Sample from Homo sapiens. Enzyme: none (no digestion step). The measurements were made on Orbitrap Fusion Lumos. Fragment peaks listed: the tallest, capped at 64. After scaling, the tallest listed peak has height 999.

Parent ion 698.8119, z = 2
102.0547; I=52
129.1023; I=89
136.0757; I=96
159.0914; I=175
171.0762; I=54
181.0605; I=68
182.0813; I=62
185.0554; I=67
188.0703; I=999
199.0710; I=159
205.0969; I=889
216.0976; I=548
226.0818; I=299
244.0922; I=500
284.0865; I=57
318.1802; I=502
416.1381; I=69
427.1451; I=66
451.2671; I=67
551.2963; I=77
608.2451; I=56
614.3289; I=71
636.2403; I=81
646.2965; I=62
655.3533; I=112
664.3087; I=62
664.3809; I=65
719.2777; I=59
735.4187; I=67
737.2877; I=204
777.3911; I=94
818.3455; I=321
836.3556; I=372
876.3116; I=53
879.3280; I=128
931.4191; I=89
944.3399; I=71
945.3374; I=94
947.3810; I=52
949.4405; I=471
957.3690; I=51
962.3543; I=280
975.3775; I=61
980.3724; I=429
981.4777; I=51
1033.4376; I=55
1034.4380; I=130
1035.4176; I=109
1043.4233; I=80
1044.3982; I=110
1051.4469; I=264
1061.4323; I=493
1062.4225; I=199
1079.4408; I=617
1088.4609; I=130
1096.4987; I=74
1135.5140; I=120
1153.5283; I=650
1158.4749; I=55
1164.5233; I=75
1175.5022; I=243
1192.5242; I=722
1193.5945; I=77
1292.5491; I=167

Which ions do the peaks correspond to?
102.0547 immonium E | 136.0757 immonium Y | 159.0914 immonium W | 205.0969 y1 | 216.0976 a2 | 226.0818 b2-H2O | 244.0922 b2 | 284.0865 b3-NH3 | 318.1802 y2 | 416.1381 b4 | 451.2671 internal-HTVL | 655.3533 y5 | 879.3280 b7 | 962.3543 b8-H2O | 980.3724 b8 | 981.4777 y7 | 1051.4469 a9 | 1061.4323 b9-H2O | 1062.4225 b9-NH3 | 1079.4408 b9 | 1096.4987 y8 | 1135.5140 y9-H2O | 1153.5283 y9 | 1164.5233 a10 | 1175.5022 b10-NH3 | 1192.5242 b10

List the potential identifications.
NEGDYYHTVLW, probability 0.99

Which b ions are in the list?
b2, b4, b7, b8, b9 and b10.

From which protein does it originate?
Prolyl 4-hydroxylase subunit alpha-2 (P4HA2, O15460), residues 178 to 188.

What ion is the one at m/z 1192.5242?
Ion b10 is the peak at m/z 1192.5242: the first 10 residues (NEGDYYHTVL), charge 1+.

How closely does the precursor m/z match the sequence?
The calculated m/z is 698.8120, so the error is -0.2 ppm.